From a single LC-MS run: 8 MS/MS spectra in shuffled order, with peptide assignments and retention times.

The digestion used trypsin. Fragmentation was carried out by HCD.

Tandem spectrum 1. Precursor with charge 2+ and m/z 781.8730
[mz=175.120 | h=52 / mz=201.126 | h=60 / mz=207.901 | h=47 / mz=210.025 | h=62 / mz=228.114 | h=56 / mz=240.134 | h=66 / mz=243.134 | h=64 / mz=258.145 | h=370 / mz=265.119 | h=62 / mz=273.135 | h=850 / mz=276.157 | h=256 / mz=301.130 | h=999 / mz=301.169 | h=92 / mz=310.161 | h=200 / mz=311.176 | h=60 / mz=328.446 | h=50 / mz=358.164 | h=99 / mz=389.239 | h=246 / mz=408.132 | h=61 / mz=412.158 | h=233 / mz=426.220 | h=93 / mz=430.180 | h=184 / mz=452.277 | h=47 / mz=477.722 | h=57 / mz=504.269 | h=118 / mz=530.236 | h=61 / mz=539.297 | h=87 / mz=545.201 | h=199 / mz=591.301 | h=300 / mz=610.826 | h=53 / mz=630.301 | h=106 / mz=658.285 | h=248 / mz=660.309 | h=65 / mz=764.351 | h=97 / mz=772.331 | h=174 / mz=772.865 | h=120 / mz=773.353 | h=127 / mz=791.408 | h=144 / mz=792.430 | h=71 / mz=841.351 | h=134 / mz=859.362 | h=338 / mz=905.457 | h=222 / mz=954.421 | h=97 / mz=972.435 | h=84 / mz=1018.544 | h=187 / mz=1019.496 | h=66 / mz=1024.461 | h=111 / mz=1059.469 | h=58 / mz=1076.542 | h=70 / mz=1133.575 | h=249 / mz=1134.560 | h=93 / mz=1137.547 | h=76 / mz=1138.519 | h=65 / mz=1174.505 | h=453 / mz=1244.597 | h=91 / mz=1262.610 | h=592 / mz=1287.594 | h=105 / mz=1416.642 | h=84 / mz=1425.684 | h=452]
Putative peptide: HYEDINSLSDIEK
Chance of being right: 99%
Ion assignments: {"276.157": "y2", "389.239": "y3", "504.269": "y4", "591.301": "y5", "791.408": "y7", "905.457": "y8", "1018.544": "y9", "1133.575": "y10", "1262.610": "y11", "1425.684": "y12", "301.130": "b2", "430.180": "b3", "545.201": "b4", "658.285": "b5", "772.331": "b6", "859.362": "b7", "972.435": "b8", "1059.469": "b9", "530.236": "b9(2+)", "1174.505": "b10", "1287.594": "b11", "1416.642": "b12", "258.145": "y2-18", "1244.597": "y11-18", "412.158": "b3-18", "841.351": "b7-18", "954.421": "b8-18", "477.722": "b8-18(2+)", "273.135": "a2", "772.865": "precursor-18(2+)", "773.353": "precursor-17(2+)", "201.126": "int. SL", "243.134": "int. IE", "358.164": "int. EDI"}
Retention time: 24.7 min

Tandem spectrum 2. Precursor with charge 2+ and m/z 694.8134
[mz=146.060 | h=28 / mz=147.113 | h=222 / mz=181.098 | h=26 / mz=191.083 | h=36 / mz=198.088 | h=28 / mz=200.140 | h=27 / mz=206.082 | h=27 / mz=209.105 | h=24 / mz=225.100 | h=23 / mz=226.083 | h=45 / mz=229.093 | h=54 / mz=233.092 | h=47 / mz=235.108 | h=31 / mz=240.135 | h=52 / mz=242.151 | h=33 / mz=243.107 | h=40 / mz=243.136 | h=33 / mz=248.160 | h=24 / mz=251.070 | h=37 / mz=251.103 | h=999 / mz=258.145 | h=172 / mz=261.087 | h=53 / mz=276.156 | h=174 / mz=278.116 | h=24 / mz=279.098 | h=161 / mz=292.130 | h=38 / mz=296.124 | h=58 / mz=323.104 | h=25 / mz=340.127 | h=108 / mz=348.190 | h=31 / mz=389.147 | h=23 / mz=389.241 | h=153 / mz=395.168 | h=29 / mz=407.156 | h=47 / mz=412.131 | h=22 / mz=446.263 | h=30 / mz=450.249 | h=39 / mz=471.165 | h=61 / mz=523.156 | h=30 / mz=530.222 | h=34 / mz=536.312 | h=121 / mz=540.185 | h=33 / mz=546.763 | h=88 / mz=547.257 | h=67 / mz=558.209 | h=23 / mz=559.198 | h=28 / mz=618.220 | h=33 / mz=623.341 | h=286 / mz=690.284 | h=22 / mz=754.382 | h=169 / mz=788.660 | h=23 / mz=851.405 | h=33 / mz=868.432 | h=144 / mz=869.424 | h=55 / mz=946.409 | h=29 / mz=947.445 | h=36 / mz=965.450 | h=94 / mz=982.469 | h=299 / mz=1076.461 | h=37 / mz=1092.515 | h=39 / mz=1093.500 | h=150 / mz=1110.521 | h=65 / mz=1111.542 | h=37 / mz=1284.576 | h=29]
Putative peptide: DYQNNMSFLEK
Chance of being right: 99%
Ion assignments: {"147.113": "y1", "276.156": "y2", "389.241": "y3", "536.312": "y4", "623.341": "y5", "754.382": "y6", "868.432": "y7", "982.469": "y8", "1110.521": "y9", "279.098": "b2", "407.156": "b3", "258.145": "y2-18", "851.405": "y7-17", "965.450": "y8-17", "1092.515": "y9-18", "1093.500": "y9-17", "546.763": "y9-18(2+)", "547.257": "y9-17(2+)", "261.087": "b2-18", "389.147": "b3-18", "618.220": "b5-17", "251.103": "a2", "229.093": "int. NN", "235.108": "int. SF", "243.107": "int. QN", "243.136": "int. LE", "292.130": "int. YQ", "348.190": "int. SFL"}
Retention time: 27.8 min

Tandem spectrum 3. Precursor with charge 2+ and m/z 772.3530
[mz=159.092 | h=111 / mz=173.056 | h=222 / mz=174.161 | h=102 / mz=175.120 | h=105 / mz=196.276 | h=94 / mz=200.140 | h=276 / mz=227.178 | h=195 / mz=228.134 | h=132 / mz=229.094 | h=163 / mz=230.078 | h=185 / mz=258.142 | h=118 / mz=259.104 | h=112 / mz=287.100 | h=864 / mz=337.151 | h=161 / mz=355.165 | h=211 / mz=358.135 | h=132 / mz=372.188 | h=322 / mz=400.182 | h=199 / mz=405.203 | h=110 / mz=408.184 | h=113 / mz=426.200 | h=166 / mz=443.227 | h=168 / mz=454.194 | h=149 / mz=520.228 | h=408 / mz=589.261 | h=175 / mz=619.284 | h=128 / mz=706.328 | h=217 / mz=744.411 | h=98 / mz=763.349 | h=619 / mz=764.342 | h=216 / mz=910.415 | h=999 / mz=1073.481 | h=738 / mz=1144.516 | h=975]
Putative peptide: GDNIAYFGSVDEEK
Chance of being right: 99%
Ion assignments: {"405.203": "y3", "520.228": "y4", "706.328": "y6", "763.349": "y7", "910.415": "y8", "1073.481": "y9", "1144.516": "y10", "173.056": "b2", "287.100": "b3", "400.182": "b4", "258.142": "y2-18", "454.194": "b5-17", "259.104": "a3", "372.188": "a4", "200.140": "int. NI-28", "228.134": "int. NI", "230.078": "int. DN"}
Retention time: 27.2 min

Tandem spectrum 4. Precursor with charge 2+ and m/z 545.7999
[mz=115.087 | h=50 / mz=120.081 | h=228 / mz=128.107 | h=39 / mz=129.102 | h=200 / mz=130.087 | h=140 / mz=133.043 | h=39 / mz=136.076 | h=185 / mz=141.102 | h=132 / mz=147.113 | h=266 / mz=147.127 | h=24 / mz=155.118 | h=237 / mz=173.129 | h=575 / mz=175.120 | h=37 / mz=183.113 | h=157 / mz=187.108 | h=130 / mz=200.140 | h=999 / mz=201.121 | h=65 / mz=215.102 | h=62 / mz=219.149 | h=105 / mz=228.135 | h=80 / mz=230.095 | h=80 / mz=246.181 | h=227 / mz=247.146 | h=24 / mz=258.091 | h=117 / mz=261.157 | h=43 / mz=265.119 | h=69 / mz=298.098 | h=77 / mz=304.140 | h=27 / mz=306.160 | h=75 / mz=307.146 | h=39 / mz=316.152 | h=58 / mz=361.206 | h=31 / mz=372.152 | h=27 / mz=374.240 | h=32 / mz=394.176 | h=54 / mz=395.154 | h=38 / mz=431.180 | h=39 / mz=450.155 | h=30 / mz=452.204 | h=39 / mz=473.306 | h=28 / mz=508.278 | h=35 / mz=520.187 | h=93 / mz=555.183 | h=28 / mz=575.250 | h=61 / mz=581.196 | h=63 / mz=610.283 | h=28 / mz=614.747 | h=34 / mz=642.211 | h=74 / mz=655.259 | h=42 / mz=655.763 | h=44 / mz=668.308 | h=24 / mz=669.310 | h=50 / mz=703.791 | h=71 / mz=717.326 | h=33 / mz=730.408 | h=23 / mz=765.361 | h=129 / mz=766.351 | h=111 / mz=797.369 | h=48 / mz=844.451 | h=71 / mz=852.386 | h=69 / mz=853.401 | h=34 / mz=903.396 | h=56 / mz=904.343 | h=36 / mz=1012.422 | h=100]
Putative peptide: VFNQEVLNK
Chance of being right: 99%
Ion assignments: {"147.113": "y1", "261.157": "y2", "374.240": "y3", "473.306": "y4", "730.408": "y6", "844.451": "y7", "247.146": "b2", "129.102": "y1-18", "130.087": "y1-17", "219.149": "a2", "120.081": "Imm-F"}
Likely interfering peptide: NIPC[+57.0215]HC[+57.0215]SPC[+57.0215]FDVK, charge 3, m/z 545.24; its peaks: b2 228.135, y2 246.181, y3 361.206, y4 508.278, y5 668.308, y6 765.361, y8 1012.422
Retention time: 21.9 min

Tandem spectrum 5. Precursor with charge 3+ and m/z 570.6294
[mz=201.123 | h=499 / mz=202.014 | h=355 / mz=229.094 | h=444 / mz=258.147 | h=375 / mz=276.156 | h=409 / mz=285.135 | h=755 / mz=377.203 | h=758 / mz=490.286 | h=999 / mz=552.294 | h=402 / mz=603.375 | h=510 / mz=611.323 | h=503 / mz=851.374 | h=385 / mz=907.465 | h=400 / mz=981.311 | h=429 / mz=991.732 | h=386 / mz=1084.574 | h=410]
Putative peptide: NNLFHFGNYLITEK
Chance of being right: 99%
Ion assignments: {"276.156": "y2", "377.203": "y3", "490.286": "y4", "603.375": "y5", "1084.574": "y9", "611.323": "y10(2+)", "229.094": "b2", "258.147": "y2-18", "285.135": "int. FH"}
Retention time: 34.9 min

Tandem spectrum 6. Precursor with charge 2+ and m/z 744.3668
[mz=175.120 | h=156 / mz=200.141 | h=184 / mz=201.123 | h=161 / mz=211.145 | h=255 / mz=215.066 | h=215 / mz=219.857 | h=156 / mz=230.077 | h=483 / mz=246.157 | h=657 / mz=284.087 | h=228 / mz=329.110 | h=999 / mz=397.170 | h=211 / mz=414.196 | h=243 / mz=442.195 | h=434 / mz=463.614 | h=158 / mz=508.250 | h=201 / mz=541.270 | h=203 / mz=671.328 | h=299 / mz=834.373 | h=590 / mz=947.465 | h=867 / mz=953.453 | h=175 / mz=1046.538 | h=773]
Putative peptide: [+42.0106]-GDNIVLYYFDAR
Chance of being right: 99%
Ion assignments: {"175.120": "y1", "246.157": "y2", "508.250": "y4", "671.328": "y5", "834.373": "y6", "947.465": "y7", "1046.538": "y8", "215.066": "b2", "329.110": "b3", "442.195": "b4", "541.270": "b5", "414.196": "a4", "230.077": "int. DN"}
Retention time: 43.3 min

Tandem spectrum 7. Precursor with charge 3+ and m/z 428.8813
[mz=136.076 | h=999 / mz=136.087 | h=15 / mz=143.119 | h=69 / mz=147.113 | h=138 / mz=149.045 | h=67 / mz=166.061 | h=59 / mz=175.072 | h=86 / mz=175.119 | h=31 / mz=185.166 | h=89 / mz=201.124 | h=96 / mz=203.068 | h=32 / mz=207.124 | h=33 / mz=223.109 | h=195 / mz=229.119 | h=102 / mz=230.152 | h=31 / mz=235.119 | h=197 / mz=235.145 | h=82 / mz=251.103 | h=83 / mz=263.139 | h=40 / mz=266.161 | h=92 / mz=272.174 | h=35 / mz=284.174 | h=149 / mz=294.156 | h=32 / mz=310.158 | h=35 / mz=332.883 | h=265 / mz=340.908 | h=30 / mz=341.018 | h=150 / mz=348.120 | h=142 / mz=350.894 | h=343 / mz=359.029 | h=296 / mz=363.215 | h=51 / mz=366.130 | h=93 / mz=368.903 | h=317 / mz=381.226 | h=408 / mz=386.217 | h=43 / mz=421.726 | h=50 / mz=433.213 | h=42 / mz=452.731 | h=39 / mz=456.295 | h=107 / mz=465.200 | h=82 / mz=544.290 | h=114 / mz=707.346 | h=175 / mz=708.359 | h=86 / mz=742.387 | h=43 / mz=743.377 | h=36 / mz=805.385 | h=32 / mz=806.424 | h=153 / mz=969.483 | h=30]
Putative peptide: IDSYVYYPHK
Chance of being right: 99%
Ion assignments: {"147.113": "y1", "284.174": "y2", "381.226": "y3", "544.290": "y4", "806.424": "y6", "969.483": "y7", "229.119": "b2", "266.161": "y2-18", "363.215": "y3-18", "201.124": "a2", "348.120": "int. DSY-18", "366.130": "int. DSY", "465.200": "int. DSYV", "136.076": "Imm-Y"}
Retention time: 22.1 min

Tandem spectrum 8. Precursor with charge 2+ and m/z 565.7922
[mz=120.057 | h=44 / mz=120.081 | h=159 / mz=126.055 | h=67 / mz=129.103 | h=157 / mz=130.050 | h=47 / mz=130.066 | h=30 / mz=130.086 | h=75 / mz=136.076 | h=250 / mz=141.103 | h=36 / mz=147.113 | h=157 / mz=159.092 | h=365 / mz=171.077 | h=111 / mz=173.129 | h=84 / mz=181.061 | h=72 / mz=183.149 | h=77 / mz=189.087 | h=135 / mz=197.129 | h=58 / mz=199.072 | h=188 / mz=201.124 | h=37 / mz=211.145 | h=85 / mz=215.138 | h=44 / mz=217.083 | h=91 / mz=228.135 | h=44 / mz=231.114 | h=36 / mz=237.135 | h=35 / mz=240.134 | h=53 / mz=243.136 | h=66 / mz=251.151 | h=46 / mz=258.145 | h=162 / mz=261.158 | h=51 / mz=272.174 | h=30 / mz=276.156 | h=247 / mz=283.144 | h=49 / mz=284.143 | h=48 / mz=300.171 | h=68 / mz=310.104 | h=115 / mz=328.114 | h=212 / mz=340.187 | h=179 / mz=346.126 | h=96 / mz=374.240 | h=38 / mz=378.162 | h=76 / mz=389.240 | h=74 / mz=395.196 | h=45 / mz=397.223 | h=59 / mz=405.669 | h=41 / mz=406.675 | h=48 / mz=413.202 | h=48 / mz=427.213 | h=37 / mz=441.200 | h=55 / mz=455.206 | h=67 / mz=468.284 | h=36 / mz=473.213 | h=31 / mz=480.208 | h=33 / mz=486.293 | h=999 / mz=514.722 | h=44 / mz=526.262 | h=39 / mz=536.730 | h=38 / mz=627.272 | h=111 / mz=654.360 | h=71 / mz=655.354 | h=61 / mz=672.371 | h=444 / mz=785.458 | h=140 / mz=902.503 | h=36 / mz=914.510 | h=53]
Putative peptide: ESELWPIEK
Chance of being right: 99%
Ion assignments: {"147.113": "y1", "276.156": "y2", "389.240": "y3", "486.293": "y4", "672.371": "y5", "785.458": "y6", "217.083": "b2", "346.126": "b3", "129.103": "y1-18", "130.086": "y1-17", "258.145": "y2-18", "468.284": "y4-18", "654.360": "y5-18", "199.072": "b2-18", "328.114": "b3-18", "441.200": "b4-18", "627.272": "b5-18", "189.087": "a2", "183.149": "int. PI-28", "211.145": "int. PI", "215.138": "int. EL-28", "243.136": "int. EL", "272.174": "int. LW-28", "300.171": "int. LW", "340.187": "int. PIE", "397.223": "int. LWP", "159.092": "Imm-W"}
Retention time: 30.3 min